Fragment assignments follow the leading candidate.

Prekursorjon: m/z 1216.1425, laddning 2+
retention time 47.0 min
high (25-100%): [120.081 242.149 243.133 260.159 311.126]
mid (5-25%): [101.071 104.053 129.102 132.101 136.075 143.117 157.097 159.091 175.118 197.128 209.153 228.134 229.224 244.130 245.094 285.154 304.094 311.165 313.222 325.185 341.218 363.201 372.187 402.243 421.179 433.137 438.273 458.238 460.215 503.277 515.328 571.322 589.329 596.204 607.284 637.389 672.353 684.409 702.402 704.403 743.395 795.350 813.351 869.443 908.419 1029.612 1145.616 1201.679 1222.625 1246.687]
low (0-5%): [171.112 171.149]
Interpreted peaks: 132.101 is y1+ +L, 260.159 is y2+ +Q, 503.277 is y5+ +SGV, 171.112 is b2+ +GL, 228.134 is b3+ +G, 341.218 is b4+ +I, 589.329 is b6+ +TF, 1246.687 is b13+, 242.149 is y2-H2O+, 243.133 is y2-NH3+, 571.322 is b6-H2O+, 684.409 is b7-H2O+, 143.117 is a2+, 313.222 is a4+, 244.130 is internal SGV, 285.154 is internal GVQ, 372.187 is internal SGVQ, 101.071 is imm. Q, 104.053 is imm. M, 120.081 is imm. F
First choice: GLGITFITAGLMALGFMSFSGVQL (0.90)
Modified residues: none
Elemental formula: C113H179N25O30S2
Precursor error: +0.5 ppm
Share of listed intensity explained: 55%
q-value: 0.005
Species: Vibrio cholerae
Residues whose order the peaks leave open: G1-L2, T5-F6, I7-A13, L14-F19, S20-V22

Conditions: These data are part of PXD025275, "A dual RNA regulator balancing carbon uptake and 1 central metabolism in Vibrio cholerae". Organism of origin: Vibrio cholerae O1 biovar El Tor str. N16961. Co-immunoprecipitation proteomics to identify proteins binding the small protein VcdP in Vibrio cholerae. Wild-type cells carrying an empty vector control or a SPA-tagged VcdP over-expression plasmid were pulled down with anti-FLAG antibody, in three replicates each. The sample: material: cell lysate immunoprecipitate; genotype: wild type with empty vector control; treatment: anti-FLAG pull-down; medium: LB; time: mid-log phase. Enzyme used for proteolysis: trypsin. The peptide ions were fragmented by HCD; the mass spectrometer was Q Exactive Plus.